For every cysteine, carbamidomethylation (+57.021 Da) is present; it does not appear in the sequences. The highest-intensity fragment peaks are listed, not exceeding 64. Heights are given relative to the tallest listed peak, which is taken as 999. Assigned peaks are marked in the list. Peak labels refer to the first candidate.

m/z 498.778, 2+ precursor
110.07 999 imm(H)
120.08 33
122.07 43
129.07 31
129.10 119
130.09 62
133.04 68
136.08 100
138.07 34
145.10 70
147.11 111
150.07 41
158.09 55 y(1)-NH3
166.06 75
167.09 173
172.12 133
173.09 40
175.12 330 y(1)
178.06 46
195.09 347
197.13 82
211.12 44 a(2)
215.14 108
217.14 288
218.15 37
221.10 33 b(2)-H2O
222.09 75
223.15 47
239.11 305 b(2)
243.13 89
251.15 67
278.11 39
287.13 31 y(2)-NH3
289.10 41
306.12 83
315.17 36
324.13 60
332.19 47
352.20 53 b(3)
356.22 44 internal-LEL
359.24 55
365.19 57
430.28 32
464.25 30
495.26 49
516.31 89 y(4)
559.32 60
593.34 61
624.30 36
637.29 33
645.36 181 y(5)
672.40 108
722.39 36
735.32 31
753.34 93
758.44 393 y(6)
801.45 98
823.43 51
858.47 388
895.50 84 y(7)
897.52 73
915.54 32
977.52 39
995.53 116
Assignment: THLELVER
Posterior probability: 0.99
Lower-ranked matches: n/a
Explained intensity: 39%; Observed mass: 995.541 Da

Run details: The study covers Spodoptera frugiperda and Trichoplusia ni. The protease used was trypsin. Charge deconvolution was applied to those fragments whose charge was readable.